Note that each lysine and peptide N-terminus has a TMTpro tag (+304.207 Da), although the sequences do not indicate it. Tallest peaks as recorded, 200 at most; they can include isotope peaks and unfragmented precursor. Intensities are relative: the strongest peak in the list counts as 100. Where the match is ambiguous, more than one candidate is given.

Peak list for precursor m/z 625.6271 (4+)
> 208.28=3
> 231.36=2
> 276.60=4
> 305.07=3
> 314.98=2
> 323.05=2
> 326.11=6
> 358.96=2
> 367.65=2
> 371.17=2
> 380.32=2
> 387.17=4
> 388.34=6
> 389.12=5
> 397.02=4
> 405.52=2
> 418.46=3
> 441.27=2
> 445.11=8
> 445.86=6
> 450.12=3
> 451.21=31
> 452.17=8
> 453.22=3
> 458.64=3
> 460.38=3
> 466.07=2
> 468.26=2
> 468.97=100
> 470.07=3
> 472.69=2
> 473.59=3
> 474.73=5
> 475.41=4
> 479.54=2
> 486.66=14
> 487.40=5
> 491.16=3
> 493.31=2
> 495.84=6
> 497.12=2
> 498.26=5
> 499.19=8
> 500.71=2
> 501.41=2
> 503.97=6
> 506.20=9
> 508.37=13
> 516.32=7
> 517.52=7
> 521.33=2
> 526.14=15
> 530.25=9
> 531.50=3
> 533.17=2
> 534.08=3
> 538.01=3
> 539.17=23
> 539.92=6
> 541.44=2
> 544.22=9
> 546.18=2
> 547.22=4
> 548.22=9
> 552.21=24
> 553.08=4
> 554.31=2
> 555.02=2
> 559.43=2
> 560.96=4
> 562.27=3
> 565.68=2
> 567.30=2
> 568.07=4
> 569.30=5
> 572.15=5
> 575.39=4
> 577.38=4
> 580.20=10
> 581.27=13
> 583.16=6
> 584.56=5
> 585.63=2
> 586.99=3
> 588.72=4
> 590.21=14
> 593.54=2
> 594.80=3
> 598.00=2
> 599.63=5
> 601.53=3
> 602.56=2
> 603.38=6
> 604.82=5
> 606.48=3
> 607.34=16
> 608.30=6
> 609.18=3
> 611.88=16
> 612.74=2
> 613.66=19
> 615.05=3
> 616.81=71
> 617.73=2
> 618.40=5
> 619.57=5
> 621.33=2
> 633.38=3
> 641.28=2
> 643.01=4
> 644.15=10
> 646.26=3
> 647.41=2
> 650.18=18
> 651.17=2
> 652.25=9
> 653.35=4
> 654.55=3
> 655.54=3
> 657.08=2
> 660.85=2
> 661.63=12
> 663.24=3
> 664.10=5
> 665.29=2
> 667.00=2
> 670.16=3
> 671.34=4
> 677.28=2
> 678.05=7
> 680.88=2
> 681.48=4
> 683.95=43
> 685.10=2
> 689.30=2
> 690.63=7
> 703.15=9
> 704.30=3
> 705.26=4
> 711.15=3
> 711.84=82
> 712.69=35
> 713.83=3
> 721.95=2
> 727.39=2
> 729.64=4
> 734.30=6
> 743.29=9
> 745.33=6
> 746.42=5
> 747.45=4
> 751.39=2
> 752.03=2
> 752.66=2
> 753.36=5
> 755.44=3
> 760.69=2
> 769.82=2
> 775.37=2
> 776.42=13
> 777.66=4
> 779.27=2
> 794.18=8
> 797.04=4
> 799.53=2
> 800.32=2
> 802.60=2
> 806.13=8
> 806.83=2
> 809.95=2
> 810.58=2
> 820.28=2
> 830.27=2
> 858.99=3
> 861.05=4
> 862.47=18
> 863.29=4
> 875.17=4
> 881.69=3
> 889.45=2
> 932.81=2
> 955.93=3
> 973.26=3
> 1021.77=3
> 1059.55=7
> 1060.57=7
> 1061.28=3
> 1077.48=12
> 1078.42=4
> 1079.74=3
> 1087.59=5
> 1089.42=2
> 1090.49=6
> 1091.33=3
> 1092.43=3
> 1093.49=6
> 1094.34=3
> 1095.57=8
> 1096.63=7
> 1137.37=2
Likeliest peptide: VESGVLTKPVEAETK [very high]
Mods: only the fixed ones; Theoretical neutral mass: 2498.4777 Da; Precursor mass error: +0.6 ppm; Explained intensity: 19%; Bond coverage: 7 of 14; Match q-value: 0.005; Neutral mass: 2498.479 Da; Stretches of unproven order: V1-E2, S3-G4, T7-K8, P9-E13
Explained peaks:
711.84  b8(2+)
451.21  y1
552.21  y2
539.17  y7(2+)
862.47  y10(2+)
486.66  b7-H2O(2+)
776.42  b5
1077.48  y7
530.25  y7-H2O(2+)
452.17  y1 13C
553.08  y2 13C
1078.42  y7 13C
677.28  b4
533.17  b2
889.45  b6

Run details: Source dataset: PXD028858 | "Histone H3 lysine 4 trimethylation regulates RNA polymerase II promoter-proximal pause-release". Sample: Mus musculus. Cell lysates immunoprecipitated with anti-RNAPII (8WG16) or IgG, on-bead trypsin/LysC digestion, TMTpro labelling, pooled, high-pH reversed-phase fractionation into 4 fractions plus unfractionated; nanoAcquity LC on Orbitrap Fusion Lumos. Sample details: strain: E14 embryonic stem cells, DPY30-mAID; material: cells; extract: immunoprecipitate; mixed conditions: vehicle (DMSO) 0 h and auxin 8 h; anti-RNA polymerase II and IgG control pull-downs. Digestion was done with trypsin. Measured on Orbitrap Fusion Lumos (CID). Low-resolution MS/MS; allow 0.5 m/z on fragment masses.